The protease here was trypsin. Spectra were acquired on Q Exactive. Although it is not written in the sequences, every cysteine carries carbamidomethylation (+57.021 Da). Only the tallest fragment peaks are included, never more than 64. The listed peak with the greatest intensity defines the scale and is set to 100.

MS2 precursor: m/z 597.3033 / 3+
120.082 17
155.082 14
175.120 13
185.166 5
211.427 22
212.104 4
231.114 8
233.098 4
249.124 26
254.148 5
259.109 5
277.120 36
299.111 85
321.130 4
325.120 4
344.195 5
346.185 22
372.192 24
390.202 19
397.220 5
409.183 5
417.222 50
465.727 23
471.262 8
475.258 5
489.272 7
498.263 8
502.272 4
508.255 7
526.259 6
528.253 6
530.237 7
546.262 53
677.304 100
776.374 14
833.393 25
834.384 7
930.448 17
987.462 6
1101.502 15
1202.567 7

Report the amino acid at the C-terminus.
That is arginine (R).

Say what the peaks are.
y1 +R (175.120); y3 +GN (346.185); y4 +A (417.222); y5 +E (546.262); y6 +M (677.304); y7 +V (776.374); y8 +G (833.393); y9 +P (930.448); y9(2+) (465.727); y10 +G (987.462); y12 +GG (1101.502); y13 +T (1202.567); b2 +EF (277.120); b3 +I (390.202); b4 +V (489.272); y5-H2O (528.253); b2-H2O (259.109); b3-H2O (372.192); b4-H2O (471.262); a2 (249.124); int(GP) (155.082); int(GGP) (212.104); int(PGV) (254.148); immonium F (120.082)

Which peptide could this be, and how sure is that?
EFIVVTGGGPGVMEAGNR - 99%